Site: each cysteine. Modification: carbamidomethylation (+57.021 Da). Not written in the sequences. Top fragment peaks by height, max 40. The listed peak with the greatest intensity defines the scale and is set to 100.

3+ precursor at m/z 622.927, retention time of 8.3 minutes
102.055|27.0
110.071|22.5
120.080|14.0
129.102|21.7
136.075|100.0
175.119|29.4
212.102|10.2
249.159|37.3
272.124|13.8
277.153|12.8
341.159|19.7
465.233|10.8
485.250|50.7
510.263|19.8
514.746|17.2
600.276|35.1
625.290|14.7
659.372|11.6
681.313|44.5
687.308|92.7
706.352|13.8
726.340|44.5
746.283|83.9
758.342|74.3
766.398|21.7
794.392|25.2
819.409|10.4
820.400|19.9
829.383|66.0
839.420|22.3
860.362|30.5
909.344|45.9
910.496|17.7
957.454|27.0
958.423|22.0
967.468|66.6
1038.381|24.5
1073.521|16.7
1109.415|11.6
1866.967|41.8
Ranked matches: {"KEEEDDYEAASDFYR": "near certain"}
Modifications: none
Monoisotopic mass: 1865.7592 Da
Matched intensity: 53%
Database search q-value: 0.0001
Observed mass: 1865.759 Da
Annotation: {"102.055": "Imm-E", "120.080": "Imm-F", "136.075": "Imm-Y", "175.119": "y1", "272.124": "int. EAA", "485.250": "y3", "600.276": "y4", "687.308": "y5", "746.283": "b6", "758.342": "y6", "829.383": "y7", "909.344": "b7", "958.423": "y8", "1038.381": "b8", "1109.415": "b9"}

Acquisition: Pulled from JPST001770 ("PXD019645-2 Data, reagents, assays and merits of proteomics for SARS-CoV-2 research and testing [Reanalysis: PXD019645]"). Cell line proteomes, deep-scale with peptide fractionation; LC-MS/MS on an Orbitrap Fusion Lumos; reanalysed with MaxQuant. The peptides come from proteins digested with trypsin. Instrument of acquisition: Orbitrap Fusion Lumos.